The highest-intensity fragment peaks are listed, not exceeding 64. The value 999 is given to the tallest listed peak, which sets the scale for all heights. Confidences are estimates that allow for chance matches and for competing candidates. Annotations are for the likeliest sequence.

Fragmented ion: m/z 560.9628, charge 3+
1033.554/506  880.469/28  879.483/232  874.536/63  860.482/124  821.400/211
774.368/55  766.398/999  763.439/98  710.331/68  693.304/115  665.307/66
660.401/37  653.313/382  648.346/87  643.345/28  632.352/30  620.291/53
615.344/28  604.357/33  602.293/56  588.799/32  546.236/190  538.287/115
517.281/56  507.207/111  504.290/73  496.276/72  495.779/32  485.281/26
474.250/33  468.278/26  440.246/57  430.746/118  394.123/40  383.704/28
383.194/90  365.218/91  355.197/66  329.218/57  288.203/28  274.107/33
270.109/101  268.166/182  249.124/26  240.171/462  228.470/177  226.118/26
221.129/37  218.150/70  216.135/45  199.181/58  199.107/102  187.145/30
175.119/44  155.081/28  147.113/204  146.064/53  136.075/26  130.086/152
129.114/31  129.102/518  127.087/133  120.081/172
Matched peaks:
147.113,y1
218.150,y2
365.218,y3
763.439,y7
860.482,y8
430.746,y8++
546.236,b4
693.304,b5
821.400,b6
602.293,b10++
129.102,y1-H2O
130.086,y1-NH3
146.064,a1
665.307,a5
270.109,internal-PGD
383.194,internal-PGDL
496.276,internal-PGDLI
643.345,internal-PGDLIF
120.081,Imm-F
129.114,Imm-R
Possible identities: {"(ac)-MTRDFKPGDLIFAK": "very strong, 99%"}
PTMs: acetylation on the N-terminus | Calculated mass: 1679.8705 Da | Mass error: -2.3 ppm | Share of listed intensity explained: 35% | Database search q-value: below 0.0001 | Source protein: PC4 and SFRS1-interacting protein (PSIP1, O75475) | Organism: Homo sapiens

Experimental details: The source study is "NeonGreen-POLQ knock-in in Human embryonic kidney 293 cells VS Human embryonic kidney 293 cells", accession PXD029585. Source species: Homo sapiens. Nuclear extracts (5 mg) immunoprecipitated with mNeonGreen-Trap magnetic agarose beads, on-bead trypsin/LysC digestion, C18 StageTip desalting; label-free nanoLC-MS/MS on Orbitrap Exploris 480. Conditions of this sample: strain: HEK-293T; material: nuclear extract; extract: mNeonGreen-Trap immunoprecipitation. Protease for the digest: trypsin. Spectra from Orbitrap Exploris 480, fragmentation method HCD.